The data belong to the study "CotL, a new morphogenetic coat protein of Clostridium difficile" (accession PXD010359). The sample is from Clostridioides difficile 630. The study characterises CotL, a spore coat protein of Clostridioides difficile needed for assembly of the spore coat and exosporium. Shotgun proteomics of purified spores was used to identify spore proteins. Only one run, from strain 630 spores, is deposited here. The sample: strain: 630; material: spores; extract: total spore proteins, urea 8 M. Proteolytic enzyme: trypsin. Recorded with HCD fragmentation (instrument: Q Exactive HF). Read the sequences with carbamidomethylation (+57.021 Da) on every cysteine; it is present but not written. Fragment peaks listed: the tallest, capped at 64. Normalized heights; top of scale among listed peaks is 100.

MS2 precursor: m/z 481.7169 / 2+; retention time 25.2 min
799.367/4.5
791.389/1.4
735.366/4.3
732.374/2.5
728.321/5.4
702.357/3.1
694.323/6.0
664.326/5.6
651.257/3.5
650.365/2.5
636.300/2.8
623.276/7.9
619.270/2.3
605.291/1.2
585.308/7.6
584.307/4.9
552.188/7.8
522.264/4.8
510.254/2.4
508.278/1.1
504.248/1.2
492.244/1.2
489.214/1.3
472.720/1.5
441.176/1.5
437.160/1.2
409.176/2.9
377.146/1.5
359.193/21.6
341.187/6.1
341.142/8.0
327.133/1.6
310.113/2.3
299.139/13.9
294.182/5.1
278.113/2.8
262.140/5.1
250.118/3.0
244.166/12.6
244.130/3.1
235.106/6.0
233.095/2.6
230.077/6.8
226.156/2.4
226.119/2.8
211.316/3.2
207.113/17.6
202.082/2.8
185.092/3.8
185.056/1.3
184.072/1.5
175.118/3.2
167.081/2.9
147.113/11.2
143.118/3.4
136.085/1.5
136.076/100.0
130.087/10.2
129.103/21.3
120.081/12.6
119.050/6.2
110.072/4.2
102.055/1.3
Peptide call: YYNYDPK (99%)
Modified residues: none
Molecular formula: C46H59N9O14
Monoisotopic mass: 961.4181 Da
Error: +1.1 ppm
Matched intensity: 55%
Bonds covered: 6 of 6
Order taken from the database: none
Peaks accounted for:
799.367/4.5 "y6"
791.389/1.4 "n/a"
735.366/4.3 "n/a"
732.374/2.5 "n/a"
728.321/5.4 "n/a"
702.357/3.1 "n/a"
694.323/6.0 "n/a"
664.326/5.6 "n/a"
651.257/3.5 "n/a"
650.365/2.5 "n/a"
636.300/2.8 "y5"
623.276/7.9 "n/a"
619.270/2.3 "y5-NH3"
605.291/1.2 "n/a"
585.308/7.6 "n/a"
584.307/4.9 "n/a"
552.188/7.8 "n/a"
522.264/4.8 "y4"
510.254/2.4 "n/a"
508.278/1.1 "n/a"
504.248/1.2 "y4-H2O"
492.244/1.2 "n/a"
489.214/1.3 "n/a"
472.720/1.5 "n/a"
441.176/1.5 "b3"
437.160/1.2 "n/a"
409.176/2.9 "n/a"
377.146/1.5 "n/a"
359.193/21.6 "y3"
341.187/6.1 "y3-H2O"
341.142/8.0 "n/a"
327.133/1.6 "b2"
310.113/2.3 "n/a"
299.139/13.9 "a2"
294.182/5.1 "n/a"
278.113/2.8 "int YN"
262.140/5.1 "n/a"
250.118/3.0 "int YN-CO"
244.166/12.6 "y2"
244.130/3.1 "n/a"
235.106/6.0 "n/a"
233.095/2.6 "n/a"
230.077/6.8 "n/a"
226.156/2.4 "y2-H2O"
226.119/2.8 "n/a"
211.316/3.2 "n/a"
207.113/17.6 "n/a"
202.082/2.8 "n/a"
185.092/3.8 "n/a"
185.056/1.3 "n/a"
184.072/1.5 "n/a"
175.118/3.2 "n/a"
167.081/2.9 "n/a"
147.113/11.2 "y1"
143.118/3.4 "n/a"
136.085/1.5 "n/a"
136.076/100.0 "Y immonium"
130.087/10.2 "y1-NH3"
129.103/21.3 "y1-H2O"
120.081/12.6 "n/a"
119.050/6.2 "n/a"
110.072/4.2 "n/a"
102.055/1.3 "n/a"